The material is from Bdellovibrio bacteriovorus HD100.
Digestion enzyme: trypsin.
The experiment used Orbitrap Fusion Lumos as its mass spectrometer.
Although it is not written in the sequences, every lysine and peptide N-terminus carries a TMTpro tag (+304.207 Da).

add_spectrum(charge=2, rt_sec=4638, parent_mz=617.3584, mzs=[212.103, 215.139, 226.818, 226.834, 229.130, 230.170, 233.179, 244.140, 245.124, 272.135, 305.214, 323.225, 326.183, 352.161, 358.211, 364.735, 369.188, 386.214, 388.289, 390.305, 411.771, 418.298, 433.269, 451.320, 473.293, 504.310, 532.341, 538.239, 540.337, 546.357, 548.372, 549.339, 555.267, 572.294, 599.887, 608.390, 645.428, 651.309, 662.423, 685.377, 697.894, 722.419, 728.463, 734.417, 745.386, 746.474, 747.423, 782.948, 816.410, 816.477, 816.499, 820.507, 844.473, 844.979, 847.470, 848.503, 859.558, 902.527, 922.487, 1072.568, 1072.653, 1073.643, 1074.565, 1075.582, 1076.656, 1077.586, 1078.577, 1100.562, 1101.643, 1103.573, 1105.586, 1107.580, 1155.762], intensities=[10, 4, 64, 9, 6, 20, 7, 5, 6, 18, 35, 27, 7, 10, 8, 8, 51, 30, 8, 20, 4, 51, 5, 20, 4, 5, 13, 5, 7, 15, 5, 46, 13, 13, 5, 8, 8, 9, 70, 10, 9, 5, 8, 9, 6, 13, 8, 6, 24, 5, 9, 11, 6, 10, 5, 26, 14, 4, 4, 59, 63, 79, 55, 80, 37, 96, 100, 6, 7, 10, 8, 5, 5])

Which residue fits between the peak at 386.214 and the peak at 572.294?
With a residue mass of 186.079, tryptophan (W) matches the gap of 186.080.

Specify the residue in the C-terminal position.
That is arginine (R).

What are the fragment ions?
386.21 = y3 +PNR, 572.29 = y4 +W, 685.38 = y5 +L, 418.30 = b1 +I, 549.34 = b2 +M, 662.42 = b3 +L, 848.50 = b4 +W, 272.14 = y2-NH3, 369.19 = y3-NH3, 555.27 = y4-NH3, 390.31 = a1, 820.51 = a4, 305.21 = cleaved tag

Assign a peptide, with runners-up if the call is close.
IMLWPNR (confidence 90%)